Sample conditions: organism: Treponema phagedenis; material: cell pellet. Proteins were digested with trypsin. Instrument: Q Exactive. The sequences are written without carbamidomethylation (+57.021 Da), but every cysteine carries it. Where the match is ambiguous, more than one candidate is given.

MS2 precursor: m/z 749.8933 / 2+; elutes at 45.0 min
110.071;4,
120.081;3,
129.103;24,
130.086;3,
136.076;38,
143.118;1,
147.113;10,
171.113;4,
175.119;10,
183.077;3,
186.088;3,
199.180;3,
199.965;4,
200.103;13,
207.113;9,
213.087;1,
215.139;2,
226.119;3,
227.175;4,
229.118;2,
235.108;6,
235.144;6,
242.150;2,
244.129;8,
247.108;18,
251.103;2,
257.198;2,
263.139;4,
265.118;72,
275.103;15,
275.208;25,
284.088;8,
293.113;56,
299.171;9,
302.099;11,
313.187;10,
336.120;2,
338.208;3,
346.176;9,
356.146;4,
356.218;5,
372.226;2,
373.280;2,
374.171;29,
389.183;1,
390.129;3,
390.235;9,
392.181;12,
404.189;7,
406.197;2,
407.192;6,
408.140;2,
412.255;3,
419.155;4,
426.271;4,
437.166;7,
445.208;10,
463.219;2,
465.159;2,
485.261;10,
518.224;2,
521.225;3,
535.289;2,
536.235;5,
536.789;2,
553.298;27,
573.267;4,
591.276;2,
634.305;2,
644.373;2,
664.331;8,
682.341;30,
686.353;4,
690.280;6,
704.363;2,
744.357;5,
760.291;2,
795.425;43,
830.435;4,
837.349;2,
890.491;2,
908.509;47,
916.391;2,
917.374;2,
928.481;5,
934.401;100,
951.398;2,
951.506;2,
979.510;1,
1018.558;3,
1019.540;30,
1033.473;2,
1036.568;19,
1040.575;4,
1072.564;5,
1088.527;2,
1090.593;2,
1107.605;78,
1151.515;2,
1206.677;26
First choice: EYVAQLIEYDKK
Estimated probability: 99%
PTMs: none; Error: +0.4 ppm; Share of listed intensity explained: 72%; Backbone bonds with an ion: 10 of 11; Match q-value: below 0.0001; Measured neutral mass: 1497.772 Da; Order not shown by the fragments: E1-Y2
Peak annotations: 129.10 [y1-H2O], 130.09 [y1-NH3], 136.08 [imm(Y)], 143.12 [internal-VA-CO], 147.11 [y1], 171.11 [internal-VA], 199.18 [internal-LI-CO], 200.10 [internal-AQ], 227.18 [internal-LI], 235.14 [internal-YV-CO], 242.15 [internal-QL], 244.13 [internal-DK], 257.20 [y2-H2O], 263.14 [internal-YV], 265.12 [a2], 275.10 [b2-H2O], 275.21 [y2], 293.11 [b2], 299.17 [internal-VAQ], 313.19 [internal-AQL], 338.21 [internal-LIE-H2O], 356.22 [internal-LIE], 372.23 [y3-H2O], 374.17 [b3-H2O], 390.13 [internal-EYD-H2O], 390.24 [y3], 392.18 [b3], 406.20 [internal-IEY], 407.19 [internal-YDK], 408.14 [internal-EYD], 412.26 [internal-VAQL], 426.27 [internal-AQLI], 445.21 [b4-H2O], 463.22 [b4], 521.23 [internal-IEYD], 535.29 [y4-H2O], 536.24 [internal-EYDK], 553.30 [y4], 573.27 [b5-H2O], 591.28 [b5], 664.33 [y5-H2O], 682.34 [y5], 686.35 [b6-H2O], 704.36 [b6], 795.43 [y6], 890.49 [y7-H2O], 908.51 [y7], 928.48 [b8-H2O], 1018.56 [y8-H2O], 1019.54 [y8-NH3], 1036.57 [y8], 1107.61 [y9], 1206.68 [y10]
Looks chimeric with: EGDYVPFGNDNDR, 2+, precursor 749.32. Ions: 175.12 [y1], 302.10 [b3], 404.19 [y3], 465.16 [b4], 690.28 [y6], 837.35 [y7], 934.40 [y8], 1033.47 [y9]